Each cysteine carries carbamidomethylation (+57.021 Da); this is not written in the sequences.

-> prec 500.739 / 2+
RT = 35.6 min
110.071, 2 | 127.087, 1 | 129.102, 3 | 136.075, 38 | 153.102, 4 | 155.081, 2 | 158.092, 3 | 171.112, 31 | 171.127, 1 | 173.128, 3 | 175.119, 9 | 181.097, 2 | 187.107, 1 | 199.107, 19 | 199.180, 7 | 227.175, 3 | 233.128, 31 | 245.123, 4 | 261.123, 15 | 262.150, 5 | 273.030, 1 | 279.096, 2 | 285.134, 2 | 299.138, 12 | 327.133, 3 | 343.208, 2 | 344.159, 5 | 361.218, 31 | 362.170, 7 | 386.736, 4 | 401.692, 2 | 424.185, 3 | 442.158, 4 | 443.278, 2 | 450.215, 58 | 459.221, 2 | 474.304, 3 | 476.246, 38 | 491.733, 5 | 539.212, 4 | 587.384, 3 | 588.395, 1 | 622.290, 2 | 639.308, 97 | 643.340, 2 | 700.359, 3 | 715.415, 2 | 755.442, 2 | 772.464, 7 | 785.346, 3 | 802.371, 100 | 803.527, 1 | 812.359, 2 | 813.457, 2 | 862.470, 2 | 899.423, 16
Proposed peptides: {"TPYYDVSR": "near certain, 99%"}
Monoisotopic mass: 999.4662 Da
Protein's organism: Homo sapiens
Precursor neutral mass: 999.463 Da
Peak labels:
110.071, 2 ? | 127.087, 1 ? | 129.102, 3 ? | 136.075, 38 immonium Y | 153.102, 4 ? | 155.081, 2 ? | 158.092, 3 y1-NH3+ | 171.112, 31 a2+ | 171.127, 1 ? | 173.128, 3 ? | 175.119, 9 y1+ | 181.097, 2 b2-H2O+ | 187.107, 1 int(VS) | 199.107, 19 b2+ | 199.180, 7 ? | 227.175, 3 ? | 233.128, 31 int(PY-CO) | 245.123, 4 y2-NH3+ | 261.123, 15 int(PY) | 262.150, 5 y2+ | 273.030, 1 ? | 279.096, 2 int(YD) | 285.134, 2 ? | 299.138, 12 int(YY-CO) | 327.133, 3 int(YY) | 343.208, 2 y3-H2O+ | 344.159, 5 b3-H2O+ | 361.218, 31 y3+ | 362.170, 7 b3+ | 386.736, 4 ? | 401.692, 2 y6++ | 424.185, 3 int(PYY) | 442.158, 4 int(YYD) | 443.278, 2 ? | 450.215, 58 y7++ | 459.221, 2 y4-NH3+ | 474.304, 3 ? | 476.246, 38 y4+ | 491.733, 5 parent-H2O++ | 539.212, 4 int(PYYD) | 587.384, 3 ? | 588.395, 1 ? | 622.290, 2 ? | 639.308, 97 y5+ | 643.340, 2 ? | 700.359, 3 ? | 715.415, 2 ? | 755.442, 2 ? | 772.464, 7 ? | 785.346, 3 y6-NH3+ | 802.371, 100 y6+ | 803.527, 1 ? | 812.359, 2 ? | 813.457, 2 ? | 862.470, 2 ? | 899.423, 16 y7+

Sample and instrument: Taxon: Homo sapiens. Fragmentation was done with HCD.